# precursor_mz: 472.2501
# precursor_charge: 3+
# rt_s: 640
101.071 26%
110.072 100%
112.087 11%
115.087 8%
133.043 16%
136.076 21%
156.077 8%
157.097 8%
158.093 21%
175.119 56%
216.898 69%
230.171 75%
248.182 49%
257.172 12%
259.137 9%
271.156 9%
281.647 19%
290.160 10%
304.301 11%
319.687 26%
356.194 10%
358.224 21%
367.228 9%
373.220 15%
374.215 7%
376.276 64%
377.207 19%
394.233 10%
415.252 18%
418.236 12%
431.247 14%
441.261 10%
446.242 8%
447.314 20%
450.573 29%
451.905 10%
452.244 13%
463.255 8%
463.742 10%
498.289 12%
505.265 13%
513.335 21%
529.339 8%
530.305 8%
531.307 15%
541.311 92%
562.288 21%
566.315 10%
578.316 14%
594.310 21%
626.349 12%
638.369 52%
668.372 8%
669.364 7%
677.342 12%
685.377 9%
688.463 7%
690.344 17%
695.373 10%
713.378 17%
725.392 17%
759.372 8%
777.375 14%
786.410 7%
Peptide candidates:
* [TMT6plex]-M[Oxidation]QGQSPPAPTR [99%]
Elemental formula: C56[13C]4H100N17[15N]O19S
Precursor error: +3.3 ppm
Share of listed intensity explained: 42%
Cleavages seen: 8 of 10
Protein match: Cytoskeleton-associated protein 5 (Ckap5, A0A8I6ALB1)
Protein's organism: Rattus norvegicus
Residues the ladder does not order: P7-A8, P9-T10
What each peak is:
101.071 → imm(Q)
112.087 → imm(R-NH3)
158.093 → y1-NH3
175.119 → y1
230.171 → cleaved tag
259.137 → y2-NH3
271.156 → y5++
319.687 → y6++
356.194 → y3-NH3
373.220 → y3
377.207 → b1
498.289 → b3-CH4SO
505.265 → b2
541.311 → y5
562.288 → b3
626.349 → b4-CH4SO
638.369 → y6
690.344 → b4
713.378 → b5-CH4SO
725.392 → y7
759.372 → b5-H2O
777.375 → b5

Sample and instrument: Material from Rattus norvegicus was analysed. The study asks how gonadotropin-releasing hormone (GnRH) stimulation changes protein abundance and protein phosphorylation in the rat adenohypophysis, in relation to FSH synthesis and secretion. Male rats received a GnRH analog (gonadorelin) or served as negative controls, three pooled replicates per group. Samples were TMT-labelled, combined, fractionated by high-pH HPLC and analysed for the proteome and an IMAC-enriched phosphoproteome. Digested with trypsin. Instrument: Q Exactive HF, HCD.